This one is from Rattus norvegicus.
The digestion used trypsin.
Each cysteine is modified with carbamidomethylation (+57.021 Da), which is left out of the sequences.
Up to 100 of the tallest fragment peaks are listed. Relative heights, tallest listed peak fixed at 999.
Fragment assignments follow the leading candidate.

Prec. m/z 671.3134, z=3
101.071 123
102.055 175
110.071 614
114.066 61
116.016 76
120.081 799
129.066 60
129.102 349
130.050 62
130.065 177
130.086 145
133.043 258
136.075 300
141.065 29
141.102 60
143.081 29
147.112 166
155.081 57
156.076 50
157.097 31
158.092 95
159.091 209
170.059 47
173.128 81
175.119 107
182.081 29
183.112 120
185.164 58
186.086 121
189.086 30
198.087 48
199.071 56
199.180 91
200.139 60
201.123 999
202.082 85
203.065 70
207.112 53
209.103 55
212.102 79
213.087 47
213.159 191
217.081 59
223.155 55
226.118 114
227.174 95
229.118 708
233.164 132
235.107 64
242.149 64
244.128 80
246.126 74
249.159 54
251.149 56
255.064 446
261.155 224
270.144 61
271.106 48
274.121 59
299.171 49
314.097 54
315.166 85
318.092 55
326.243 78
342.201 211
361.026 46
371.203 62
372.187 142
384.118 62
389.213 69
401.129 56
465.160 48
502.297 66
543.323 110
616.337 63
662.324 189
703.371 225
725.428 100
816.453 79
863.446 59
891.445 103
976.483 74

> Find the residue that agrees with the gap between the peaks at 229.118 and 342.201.
The residue mass of leucine or isoleucine (L/I) is 113.084, which matches the gap of 113.083.

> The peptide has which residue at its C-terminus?
Lysine, written K.

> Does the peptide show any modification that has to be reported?
No, nothing to report.

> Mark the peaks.
101.071 = immonium Q, 102.055 = immonium E, 120.081 = immonium F, 129.102 = y1-H2O+, 130.086 = y1-NH3+, 133.043 = immonium C(cam), 147.112 = y1+, 201.123 = a2+, 229.118 = b2+, 244.128 = y2-NH3+, 261.155 = y2+, 315.166 = LSN internal, 318.092 = SDD internal, 342.201 = b3+, 371.203 = y3-H2O+, 372.187 = y3-NH3+, 389.213 = y3+, 465.160 = FSDD internal, 502.297 = y4+, 616.337 = y5+, 703.371 = y6+, 816.453 = y7+, 976.483 = y8+

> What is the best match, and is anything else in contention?
DLLFSDDTECLSNLQNK
Probability: 0.99
Lower-ranked matches: none

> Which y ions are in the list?
y1, y2, y3, y4, y5, y6, y7 and y8.

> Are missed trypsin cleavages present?
It has none.